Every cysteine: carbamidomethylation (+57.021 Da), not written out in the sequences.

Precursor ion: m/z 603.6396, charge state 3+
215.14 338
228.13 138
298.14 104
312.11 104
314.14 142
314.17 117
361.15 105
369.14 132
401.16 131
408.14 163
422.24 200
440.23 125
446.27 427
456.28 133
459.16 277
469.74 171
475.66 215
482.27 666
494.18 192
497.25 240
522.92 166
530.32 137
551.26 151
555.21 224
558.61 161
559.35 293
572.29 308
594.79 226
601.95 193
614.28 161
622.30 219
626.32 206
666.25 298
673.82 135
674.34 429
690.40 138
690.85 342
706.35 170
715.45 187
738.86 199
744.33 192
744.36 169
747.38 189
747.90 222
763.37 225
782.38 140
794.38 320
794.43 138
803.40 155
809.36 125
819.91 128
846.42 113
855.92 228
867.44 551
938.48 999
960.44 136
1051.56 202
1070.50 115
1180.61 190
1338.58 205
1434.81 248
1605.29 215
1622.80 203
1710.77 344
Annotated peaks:
- y4, 482.27
- y7 +EQQ, 867.44
- y8 +A, 938.48
- y8(2+), 469.74
- y9 +L, 1051.56
- y10 +E, 1180.61
- y11(2+) +A, 626.32
- y12(2+) +E, 690.85
- y13(2+) +L, 747.38
- y14 +E, 1622.80
- y13-NH3(2+), 738.86
- y14-NH3(2+), 803.40
- y15-H2O(2+), 846.42
- b3-H2O, 298.14
- LEA internal, 314.17
ID: VSELEAELAEQQHLGR (confident, 99%)
Mods: none; Molecular formula: C76H125N23O28; Precursor mass error: -5.2 ppm; Bond coverage: 9 of 15; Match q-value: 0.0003; Taxon: Mus musculus; Measured neutral mass: 1807.897 Da

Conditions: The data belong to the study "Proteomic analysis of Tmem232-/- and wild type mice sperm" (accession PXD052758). The sample originates from Mus musculus. Conditions of this sample: material: sperm from caudal epididymis; time: 8 weeks old; multiplexed genotypes: Tmem232 knockout and wild type. Proteins were cut into peptides with trypsin. The peptides were measured on timsTOF Pro. Multiply charged fragments may be listed at their singly charged m/z, since the data were charge-deconvoluted.